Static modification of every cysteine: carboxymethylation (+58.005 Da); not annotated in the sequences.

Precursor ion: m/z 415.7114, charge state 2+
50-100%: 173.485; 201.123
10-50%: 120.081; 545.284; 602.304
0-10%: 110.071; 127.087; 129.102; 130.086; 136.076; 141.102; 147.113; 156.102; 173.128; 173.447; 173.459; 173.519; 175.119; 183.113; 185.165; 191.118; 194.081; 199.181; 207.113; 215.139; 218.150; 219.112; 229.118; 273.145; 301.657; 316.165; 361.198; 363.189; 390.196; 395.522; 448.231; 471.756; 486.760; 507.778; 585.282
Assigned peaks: y1 (175.12) | y2 (361.20) | y3 (448.23) | y4 (545.28) | y4^2 (273.15) | y5 (602.30) | y5^2 (301.66) | b2 (229.12) | y5-NH3 (585.28) | a2 (201.12)
Assignment: DLGPSWR
Estimated confidence: 0.99
Modifications: none | Calculated mass: 829.4083 Da | Mass error: -0.0 ppm | Share of listed intensity explained: 41% | Observed mass: 829.408 Da

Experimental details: The sample was sourced from Sus scrofa. Recorded for this sample: material: vocal fold; treatment: native (not decellularized). Peptides were produced with trypsin as the protease. The instrument used was Orbitrap Fusion.